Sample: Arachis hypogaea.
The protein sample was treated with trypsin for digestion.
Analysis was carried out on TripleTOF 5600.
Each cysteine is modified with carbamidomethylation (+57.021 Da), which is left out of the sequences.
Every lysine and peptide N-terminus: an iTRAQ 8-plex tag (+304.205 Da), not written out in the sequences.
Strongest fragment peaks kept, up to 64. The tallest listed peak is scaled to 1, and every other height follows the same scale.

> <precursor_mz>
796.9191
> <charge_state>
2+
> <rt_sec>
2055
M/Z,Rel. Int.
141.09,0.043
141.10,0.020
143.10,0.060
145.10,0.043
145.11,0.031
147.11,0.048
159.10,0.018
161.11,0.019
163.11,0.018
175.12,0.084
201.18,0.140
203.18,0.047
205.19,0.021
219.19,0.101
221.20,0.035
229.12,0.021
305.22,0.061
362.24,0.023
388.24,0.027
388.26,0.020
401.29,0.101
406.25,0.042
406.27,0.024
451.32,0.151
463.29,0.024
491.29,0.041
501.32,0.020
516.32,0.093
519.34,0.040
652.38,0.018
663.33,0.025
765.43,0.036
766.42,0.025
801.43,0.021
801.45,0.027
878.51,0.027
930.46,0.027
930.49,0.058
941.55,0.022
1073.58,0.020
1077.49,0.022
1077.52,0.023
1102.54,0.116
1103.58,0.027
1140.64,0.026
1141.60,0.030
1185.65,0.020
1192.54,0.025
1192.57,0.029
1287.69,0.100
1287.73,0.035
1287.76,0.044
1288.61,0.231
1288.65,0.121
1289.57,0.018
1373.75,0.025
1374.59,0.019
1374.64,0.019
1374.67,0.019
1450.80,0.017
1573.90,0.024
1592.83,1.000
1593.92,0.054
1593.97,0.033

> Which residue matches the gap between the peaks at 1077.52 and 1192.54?
The two peaks differ by 115.02; this matches aspartate (D), residue mass 115.03.

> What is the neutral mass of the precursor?
The m/z less the proton mass (1.00728), all multiplied by 2, is 1591.824 Da.

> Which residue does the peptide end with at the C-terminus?
Arginine, i.e. R.

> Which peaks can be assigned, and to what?
175.12 (y1), 401.29 (y3), 516.32 (y4), 801.45 (y7), 930.49 (y8), 1102.54 (y10), 491.29 (b1), 1077.52 (b7), 1192.54 (b8), 1592.83 (precursor), 305.22 (intact tag)

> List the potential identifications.
WGDEGLDDIIR
Probability: 99%

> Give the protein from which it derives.
Gfo/Idh/MocA-like oxidoreductase N-terminal domain-containing protein (Ahy_B03g066648, A0A445A4K3), residues 59 to 69; number of other genes with the same peptide: 1.

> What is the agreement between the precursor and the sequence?
The expected m/z is 796.9147, making the error +5.5 ppm.